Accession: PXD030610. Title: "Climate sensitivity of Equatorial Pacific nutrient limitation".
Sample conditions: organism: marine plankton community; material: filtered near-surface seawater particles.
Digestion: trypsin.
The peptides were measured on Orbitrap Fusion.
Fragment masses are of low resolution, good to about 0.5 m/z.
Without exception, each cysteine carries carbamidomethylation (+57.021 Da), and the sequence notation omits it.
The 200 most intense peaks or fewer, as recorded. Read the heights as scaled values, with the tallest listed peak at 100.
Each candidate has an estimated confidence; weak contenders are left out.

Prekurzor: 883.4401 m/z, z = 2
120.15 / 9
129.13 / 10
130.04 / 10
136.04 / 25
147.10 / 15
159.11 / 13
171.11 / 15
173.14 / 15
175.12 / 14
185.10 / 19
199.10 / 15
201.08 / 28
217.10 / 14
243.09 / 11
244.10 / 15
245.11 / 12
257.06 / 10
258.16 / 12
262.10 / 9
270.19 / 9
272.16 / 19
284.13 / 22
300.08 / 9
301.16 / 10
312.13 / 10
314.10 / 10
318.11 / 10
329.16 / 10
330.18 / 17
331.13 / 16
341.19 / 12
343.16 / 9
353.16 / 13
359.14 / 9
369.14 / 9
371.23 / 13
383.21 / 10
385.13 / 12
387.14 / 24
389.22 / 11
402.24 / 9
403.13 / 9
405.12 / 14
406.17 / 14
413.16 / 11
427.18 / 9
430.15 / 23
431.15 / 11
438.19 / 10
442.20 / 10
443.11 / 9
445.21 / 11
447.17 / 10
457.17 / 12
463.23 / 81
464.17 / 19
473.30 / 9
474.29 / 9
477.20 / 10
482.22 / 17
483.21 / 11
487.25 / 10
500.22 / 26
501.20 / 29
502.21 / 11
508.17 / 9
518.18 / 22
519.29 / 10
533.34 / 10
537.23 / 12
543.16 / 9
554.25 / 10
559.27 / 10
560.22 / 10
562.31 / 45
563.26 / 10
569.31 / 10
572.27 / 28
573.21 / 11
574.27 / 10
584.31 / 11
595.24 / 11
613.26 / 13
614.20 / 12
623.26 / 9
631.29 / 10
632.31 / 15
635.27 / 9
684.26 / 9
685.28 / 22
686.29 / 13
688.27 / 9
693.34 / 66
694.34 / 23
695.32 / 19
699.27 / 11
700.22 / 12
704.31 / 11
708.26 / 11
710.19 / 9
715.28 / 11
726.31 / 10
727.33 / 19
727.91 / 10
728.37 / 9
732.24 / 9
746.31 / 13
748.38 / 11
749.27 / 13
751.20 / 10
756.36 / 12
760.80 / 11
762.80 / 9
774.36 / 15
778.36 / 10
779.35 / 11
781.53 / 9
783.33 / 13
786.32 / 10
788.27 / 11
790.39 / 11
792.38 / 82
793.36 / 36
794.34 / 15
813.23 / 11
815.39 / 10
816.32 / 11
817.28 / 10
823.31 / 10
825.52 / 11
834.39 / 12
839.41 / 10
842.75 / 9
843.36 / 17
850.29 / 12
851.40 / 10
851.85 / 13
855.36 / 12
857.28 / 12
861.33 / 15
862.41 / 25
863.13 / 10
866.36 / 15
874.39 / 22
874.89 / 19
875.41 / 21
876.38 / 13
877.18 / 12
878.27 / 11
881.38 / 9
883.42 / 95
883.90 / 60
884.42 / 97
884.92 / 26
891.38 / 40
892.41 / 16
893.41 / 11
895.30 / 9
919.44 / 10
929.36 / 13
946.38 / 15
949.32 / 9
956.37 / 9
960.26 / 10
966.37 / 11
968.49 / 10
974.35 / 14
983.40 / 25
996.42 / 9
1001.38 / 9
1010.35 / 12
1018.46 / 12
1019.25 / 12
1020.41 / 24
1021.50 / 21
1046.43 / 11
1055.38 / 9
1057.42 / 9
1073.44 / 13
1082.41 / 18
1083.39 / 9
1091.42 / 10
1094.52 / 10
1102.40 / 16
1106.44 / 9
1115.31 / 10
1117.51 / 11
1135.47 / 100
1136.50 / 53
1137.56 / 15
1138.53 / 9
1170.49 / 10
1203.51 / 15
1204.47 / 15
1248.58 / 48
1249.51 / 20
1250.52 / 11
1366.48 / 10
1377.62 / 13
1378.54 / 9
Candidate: ISTSEIDEVVMVGGSSR
Certainty: near certain
Mods: none | Matched intensity: 30%
Peaks accounted for: y1 +R = 175.12; y2 +S = 262.10; y4 +GS = 406.17; y5 +G = 463.23; y6 +V = 562.31; y7 +M = 693.34; y8 +V = 792.38; y9 +V = 891.38; y10 +E = 1020.41; y11 +D = 1135.47; y12 +I = 1248.58; y13 +E = 1377.62; b2 +IS = 201.08; b4 +TS = 389.22; b5 +E = 518.18; b6 +I = 631.29; b7 +D = 746.31; b9 +EV = 974.35; b10 +V = 1073.44; b11 +M = 1204.47; y5-H2O = 445.21; b3-H2O = 284.13; b5-H2O = 500.22; b6-H2O = 613.26; b9-H2O = 956.37; a2 = 173.14; y5 iso1 = 464.17; b5 iso1 = 519.29; y6 iso1 = 563.26; y7 iso1 = 694.34; y8 iso1 = 793.36; y9 iso1 = 892.41; y11 iso1 = 1136.50; y12 iso1 = 1249.51; y13 iso1 = 1378.54